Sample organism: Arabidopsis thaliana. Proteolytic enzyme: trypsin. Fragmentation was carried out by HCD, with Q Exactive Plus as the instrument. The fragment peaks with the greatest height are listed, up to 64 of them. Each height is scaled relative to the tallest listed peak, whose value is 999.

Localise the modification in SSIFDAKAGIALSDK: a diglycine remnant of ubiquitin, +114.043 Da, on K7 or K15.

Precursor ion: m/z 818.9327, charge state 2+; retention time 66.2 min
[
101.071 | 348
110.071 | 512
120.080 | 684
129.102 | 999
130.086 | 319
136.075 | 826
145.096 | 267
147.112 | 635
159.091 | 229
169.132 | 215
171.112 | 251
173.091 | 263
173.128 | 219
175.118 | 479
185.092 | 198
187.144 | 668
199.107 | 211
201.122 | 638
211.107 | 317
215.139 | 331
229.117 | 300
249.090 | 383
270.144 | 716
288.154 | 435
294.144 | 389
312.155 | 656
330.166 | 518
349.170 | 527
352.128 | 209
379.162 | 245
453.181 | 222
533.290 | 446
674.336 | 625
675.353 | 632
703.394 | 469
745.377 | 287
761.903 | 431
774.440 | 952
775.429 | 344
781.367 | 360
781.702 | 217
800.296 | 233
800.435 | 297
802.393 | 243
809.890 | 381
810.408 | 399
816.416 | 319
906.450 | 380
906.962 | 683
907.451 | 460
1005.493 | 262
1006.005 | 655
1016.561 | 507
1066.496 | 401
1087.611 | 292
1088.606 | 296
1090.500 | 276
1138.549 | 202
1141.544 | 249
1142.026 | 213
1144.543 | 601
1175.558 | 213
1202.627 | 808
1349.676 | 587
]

site: K7 | peptide: SSIFDAK[GG]AGIALSDK. y1 at 147.112, y3 at 349.170 and y7 at 703.394 can be matched with the modification on K7, but not with it on K15.

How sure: 0.99
Marked peaks: 120.080 is immonium F, 129.102 is y1-H2O, 130.086 is y1-NH3, 147.112 is y1, 270.144 is b3-H2O, 288.154 is b3, 349.170 is y3, 533.290 is y5, 675.353 is y12++, 703.394 is y7, 810.408 is precursor-NH3++, 1016.561 is y9, 1087.611 is y10, 1088.606 is y10 iso1, 1202.627 is y11